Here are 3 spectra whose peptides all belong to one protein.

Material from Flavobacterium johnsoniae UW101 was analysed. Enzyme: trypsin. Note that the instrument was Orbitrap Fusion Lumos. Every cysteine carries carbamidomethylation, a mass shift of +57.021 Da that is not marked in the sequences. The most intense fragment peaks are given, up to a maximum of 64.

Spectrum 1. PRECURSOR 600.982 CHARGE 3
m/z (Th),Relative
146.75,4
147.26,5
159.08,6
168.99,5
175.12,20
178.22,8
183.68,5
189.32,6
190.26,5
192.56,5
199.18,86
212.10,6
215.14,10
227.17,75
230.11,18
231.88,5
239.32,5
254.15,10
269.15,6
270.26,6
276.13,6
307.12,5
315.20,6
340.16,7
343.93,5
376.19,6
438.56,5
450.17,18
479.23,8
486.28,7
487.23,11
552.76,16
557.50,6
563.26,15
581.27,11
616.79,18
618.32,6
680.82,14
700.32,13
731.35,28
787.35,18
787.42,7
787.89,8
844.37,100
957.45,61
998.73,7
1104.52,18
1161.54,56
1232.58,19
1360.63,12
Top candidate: ILITGAAGFLGSHLCDR
Probability: 0.99
Fragment annotation: {"int. TG": 159.08, "y_1": 175.12, "a_2": 199.18, "int. TGA-H2O": 212.10, "int. IT": 215.14, "b_2": 227.17, "int. TGA": 230.11, "int. AGF": 276.13, "y_3": 450.17, "y_8++": 479.23, "y_9++": 552.76, "y_4": 563.26, "y_10++": 581.27, "y_11++": 616.79, "y_13++": 680.82, "y_5": 700.32, "y_14++": 731.35, "y_6": 787.35, "y_15++": 787.89, "y_7": 844.37, "y_8": 957.45, "y_9": 1104.52, "y_10": 1161.54, "y_11": 1232.58, "y_13": 1360.63}

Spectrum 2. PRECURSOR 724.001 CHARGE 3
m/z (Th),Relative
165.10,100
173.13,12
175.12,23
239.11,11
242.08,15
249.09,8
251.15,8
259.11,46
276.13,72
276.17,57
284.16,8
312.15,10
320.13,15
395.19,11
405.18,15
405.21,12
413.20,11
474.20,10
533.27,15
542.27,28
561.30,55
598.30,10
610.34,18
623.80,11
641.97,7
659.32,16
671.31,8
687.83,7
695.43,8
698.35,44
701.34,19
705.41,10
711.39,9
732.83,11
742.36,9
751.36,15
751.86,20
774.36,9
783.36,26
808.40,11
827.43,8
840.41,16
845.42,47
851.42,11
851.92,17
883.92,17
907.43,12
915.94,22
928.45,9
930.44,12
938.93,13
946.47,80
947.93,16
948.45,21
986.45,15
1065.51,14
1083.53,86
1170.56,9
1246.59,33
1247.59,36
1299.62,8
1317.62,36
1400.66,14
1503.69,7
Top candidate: FQESITM(ox)AYHTFHGVETR
Probability: 0.99
Fragment annotation: {"y_1": 175.12, "int. HT": 239.11, "int. TM(ox)": 249.09, "b_2-NH3": 259.11, "b_2": 276.13, "y_2": 276.17, "int. TM(ox)A": 320.13, "b_3": 405.18, "y_3": 405.21, "b_4-H2O": 474.20, "y_9-H2O++": 533.27, "y_9++": 542.27, "y_5": 561.30, "y_10++": 623.80, "y_11++": 659.32, "y_6": 698.35, "y_12++": 732.83, "y_13-CH4SO++": 751.36, "y_13-CH4SO++ isotope": 751.86, "y_13-H2O++": 774.36, "y_13++": 783.36, "y_7": 845.42, "y_8-H2O": 928.45, "y_8": 946.47, "y_9-H2O": 1065.51, "y_9": 1083.53, "y_10": 1246.59, "y_10 isotope": 1247.59, "y_11-H2O": 1299.62, "y_11": 1317.62, "y_12-CH4SO": 1400.66}

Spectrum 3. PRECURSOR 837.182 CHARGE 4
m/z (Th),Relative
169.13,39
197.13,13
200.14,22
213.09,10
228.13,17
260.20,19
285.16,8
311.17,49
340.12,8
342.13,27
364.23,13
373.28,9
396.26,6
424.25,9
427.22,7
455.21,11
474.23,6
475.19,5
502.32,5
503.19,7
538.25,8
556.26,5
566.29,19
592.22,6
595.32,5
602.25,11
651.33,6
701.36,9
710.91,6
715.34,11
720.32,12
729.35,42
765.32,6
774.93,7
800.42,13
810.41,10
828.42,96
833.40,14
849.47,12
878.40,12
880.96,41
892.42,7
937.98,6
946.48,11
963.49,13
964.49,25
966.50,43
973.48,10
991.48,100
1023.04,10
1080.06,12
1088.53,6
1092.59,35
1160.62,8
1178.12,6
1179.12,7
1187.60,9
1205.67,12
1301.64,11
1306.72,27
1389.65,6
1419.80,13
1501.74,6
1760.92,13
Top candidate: LLHSDYVYPVNIGNPDEITIKDFAEEIIK
Probability: 0.99
Fragment annotation: {"int. PV-CO": 169.13, "int. PV": 197.13, "int. NI-CO": 200.14, "int. PD": 213.09, "int. NI": 228.13, "y_2": 260.20, "int. NIG": 285.16, "int. PVN": 311.17, "int. HSD": 340.12, "int. PDE": 342.13, "b_3": 364.23, "y_3": 373.28, "int. PVNI": 424.25, "int. PDEI": 455.21, "y_8-NH3++": 474.23, "y_4": 502.32, "int. HSDY": 503.19, "int. PDEIT": 556.26, "b_5": 566.29, "int. PVNIGN": 595.32, "b_11++": 651.33, "a_6": 701.36, "b_6": 729.35, "y_13++": 774.93, "a_7": 800.42, "b_7-H2O": 810.41, "b_7": 828.42, "y_7": 849.47, "y_15++": 880.96, "y_16++": 937.98, "y_8-H2O": 946.48, "a_8": 963.49, "y_8": 964.49, "y_17++": 966.50, "b_8-H2O": 973.48, "b_8": 991.48, "y_18++": 1023.04, "y_19++": 1080.06, "b_9": 1088.53, "y_9": 1092.59, "y_21++": 1178.12, "b_10": 1187.60, "y_10": 1205.67, "b_11": 1301.64, "y_11": 1306.72, "y_12": 1419.80, "y_15": 1760.92}

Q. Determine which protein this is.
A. UDP-glucuronate decarboxylase (Fjoh_1037, A5FL45).

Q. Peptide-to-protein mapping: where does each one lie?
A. ILITGAAGFLGSHLCDR (4-20), FQESITMAYHTFHGVETR (152-169), LLHSDYVYPVNIGNPDEITIKDFAEEIIK (227-255).

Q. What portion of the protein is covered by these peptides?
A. Residue count: 64 covered of 327 total (20%).